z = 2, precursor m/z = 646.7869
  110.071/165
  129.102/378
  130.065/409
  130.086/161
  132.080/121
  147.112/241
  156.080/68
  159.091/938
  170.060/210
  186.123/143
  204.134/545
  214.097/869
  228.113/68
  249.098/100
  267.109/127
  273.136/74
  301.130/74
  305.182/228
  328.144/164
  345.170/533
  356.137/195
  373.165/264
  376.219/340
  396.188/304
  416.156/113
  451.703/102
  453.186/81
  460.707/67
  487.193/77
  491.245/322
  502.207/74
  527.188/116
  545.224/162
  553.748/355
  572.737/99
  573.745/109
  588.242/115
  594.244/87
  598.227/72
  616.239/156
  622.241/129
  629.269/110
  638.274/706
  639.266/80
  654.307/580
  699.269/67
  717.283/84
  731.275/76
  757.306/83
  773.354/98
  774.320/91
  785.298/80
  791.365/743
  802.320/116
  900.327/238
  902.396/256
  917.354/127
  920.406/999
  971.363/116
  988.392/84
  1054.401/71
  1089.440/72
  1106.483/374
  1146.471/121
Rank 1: WWEHYDATGK
Estimated probability: 99%
PTMs: none; Molecular formula: C61H77N15O17; Error: -2.3 ppm; Observed mass: 1291.559 Da; Residues whose order the peaks leave open: none
Peaks accounted for: y8 = 920.406, immonium W = 159.091, y7 = 791.365, parent-17(2+) = 638.274, y6 = 654.307, y2 = 204.134, a2 = 345.170, y1-18 = 129.102, y9 = 1106.483, y9(2+) = 553.748, y4 = 376.219, y5 = 491.245, y7(2+) = 396.188, b2 = 373.165, y8-18 = 902.396, y1 = 147.112, y3 = 305.182, immonium H = 110.071, b8(2+) = 545.224, y1-17 = 130.086, y2-18 = 186.123, int(EH) = 267.109, b6 = 917.354, b9 = 1146.471, int(HYD) = 416.156, y8-18(2+) = 451.703, int(EH-18) = 249.098, y7-18 = 773.354, b7 = 988.392, int(WEH) = 453.186, b4 = 639.266, int(HYDA) = 487.193, int(HY) = 301.130, b3 = 502.207, int(HY-28) = 273.136, b8 = 1089.440, y8(2+) = 460.707

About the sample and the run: Origin (species): Arabidopsis thaliana. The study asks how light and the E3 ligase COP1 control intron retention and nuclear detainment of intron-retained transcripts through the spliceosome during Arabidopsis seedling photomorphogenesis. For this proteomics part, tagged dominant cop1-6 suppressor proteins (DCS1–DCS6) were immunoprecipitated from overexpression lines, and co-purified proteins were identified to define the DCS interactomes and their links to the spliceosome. Conditions of this sample: genotype: DCS3 overexpression (HA tag); treatment: immunoprecipitation bait DCS3 (HA tag). Cleavage enzyme: trypsin. Acquired on Orbitrap Fusion with HCD.